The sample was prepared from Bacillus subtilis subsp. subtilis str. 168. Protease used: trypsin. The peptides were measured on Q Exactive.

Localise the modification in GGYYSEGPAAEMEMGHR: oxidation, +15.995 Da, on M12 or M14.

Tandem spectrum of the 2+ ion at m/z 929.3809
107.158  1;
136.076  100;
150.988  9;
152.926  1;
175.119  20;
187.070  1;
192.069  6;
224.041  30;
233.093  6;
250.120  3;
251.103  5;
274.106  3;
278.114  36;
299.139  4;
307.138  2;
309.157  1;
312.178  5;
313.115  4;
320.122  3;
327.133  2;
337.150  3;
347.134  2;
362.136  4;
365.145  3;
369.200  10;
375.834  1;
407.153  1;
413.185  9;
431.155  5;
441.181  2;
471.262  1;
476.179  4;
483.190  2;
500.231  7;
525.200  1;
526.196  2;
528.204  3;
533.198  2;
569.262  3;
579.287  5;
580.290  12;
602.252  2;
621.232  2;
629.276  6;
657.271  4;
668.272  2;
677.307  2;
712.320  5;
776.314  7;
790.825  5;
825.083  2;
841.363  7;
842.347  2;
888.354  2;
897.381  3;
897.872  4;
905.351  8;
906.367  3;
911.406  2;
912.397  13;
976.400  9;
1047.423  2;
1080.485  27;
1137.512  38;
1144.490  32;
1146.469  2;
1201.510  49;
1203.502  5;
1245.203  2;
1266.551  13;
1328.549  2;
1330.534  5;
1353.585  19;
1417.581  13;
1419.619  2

site: M12 | peptide: GGYYSEGPAAEM[+15.9949]EMGHR. When tested against y4 at 500.231 and y5 at 629.276, the placement at M12 holds and the placement at M14 does not.

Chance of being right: 0.98
Peak identities:
136.08,imm. Y
175.12,y1
187.07,EG internal
233.09,YS-H2O internal
250.12,a3
251.10,YS internal
278.11,b3
299.14,YY-CO internal
312.18,y2
327.13,YY internal
369.20,y3
441.18,b4
500.23,y4
528.20,b5
629.28,y5
657.27,y12-NH3^2
712.32,y6-CH4SO
776.31,y6
790.83,y14^2
841.36,y7-CH4SO
897.38,precursor-CH4SO^2
905.35,y7
912.40,y8-CH4SO
976.40,y8
1047.42,y9
1080.49,y10-CH4SO
1137.51,y11-CH4SO
1144.49,y10
1201.51,y11
1266.55,y12-CH4SO
1330.53,y12
1353.59,y13-CH4SO
1417.58,y13